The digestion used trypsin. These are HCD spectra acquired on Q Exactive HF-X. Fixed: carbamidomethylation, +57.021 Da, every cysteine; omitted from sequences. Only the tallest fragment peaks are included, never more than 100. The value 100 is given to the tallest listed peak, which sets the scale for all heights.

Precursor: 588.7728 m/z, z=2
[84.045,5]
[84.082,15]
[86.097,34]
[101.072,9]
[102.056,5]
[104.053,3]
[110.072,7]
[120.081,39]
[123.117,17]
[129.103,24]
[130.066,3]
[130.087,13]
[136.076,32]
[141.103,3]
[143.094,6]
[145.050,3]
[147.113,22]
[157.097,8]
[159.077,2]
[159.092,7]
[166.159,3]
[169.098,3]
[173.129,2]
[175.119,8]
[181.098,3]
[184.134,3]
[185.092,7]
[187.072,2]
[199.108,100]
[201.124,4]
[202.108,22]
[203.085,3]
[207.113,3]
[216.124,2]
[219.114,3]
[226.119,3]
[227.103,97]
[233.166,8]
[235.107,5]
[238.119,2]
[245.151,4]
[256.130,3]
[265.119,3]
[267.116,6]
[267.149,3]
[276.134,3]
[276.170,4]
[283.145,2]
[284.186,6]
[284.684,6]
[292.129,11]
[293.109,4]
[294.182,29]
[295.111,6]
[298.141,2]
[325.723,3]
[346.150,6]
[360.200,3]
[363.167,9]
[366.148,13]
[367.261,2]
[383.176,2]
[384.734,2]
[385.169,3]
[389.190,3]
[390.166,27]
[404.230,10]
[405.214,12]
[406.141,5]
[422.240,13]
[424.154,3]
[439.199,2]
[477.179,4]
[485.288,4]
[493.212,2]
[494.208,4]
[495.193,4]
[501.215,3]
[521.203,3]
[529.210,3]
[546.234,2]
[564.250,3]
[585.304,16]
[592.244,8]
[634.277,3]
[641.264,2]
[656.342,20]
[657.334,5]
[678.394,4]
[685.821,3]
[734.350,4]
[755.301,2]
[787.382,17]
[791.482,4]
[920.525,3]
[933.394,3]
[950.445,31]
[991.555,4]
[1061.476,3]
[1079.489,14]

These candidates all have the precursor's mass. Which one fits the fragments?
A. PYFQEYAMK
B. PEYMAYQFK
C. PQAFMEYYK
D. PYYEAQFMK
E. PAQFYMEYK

Option B, PEYMAYQFK.

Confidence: 99%
Annotated peaks: Imm-E-H2O at 84.045; Imm-K-NH3 at 84.082; Imm-Q at 101.072; Imm-E at 102.056; Imm-M at 104.053; Imm-F at 120.081; y1-H2O at 129.103; y1-NH3 at 130.087; Imm-Y at 136.076; y1 at 147.113; a2 at 199.108; int. MA at 203.085; int. AY-CO at 207.113; b2 at 227.103; int. AY at 235.107; int. YM-CO at 267.116; int. QF at 276.134; y2-H2O at 276.170; int. YQ at 292.129; y2 at 294.182; int. YM at 295.111; int. AYQ at 363.167; int. YMA at 366.148; b3 at 390.166; y3-H2O at 404.230; y3-NH3 at 405.214; int. EYM-H2O at 406.141; y3 at 422.240; int. EYM at 424.154; int. YQF at 439.199; a4 at 493.212; int. MAYQ at 494.208; int. EYMA at 495.193; b4 at 521.203; int. YMAY at 529.210; a5 at 564.250; y4 at 585.304; b5 at 592.244; y5 at 656.342; b6 at 755.301; y6 at 787.382; y7 at 950.445; y8-H2O at 1061.476; y8 at 1079.489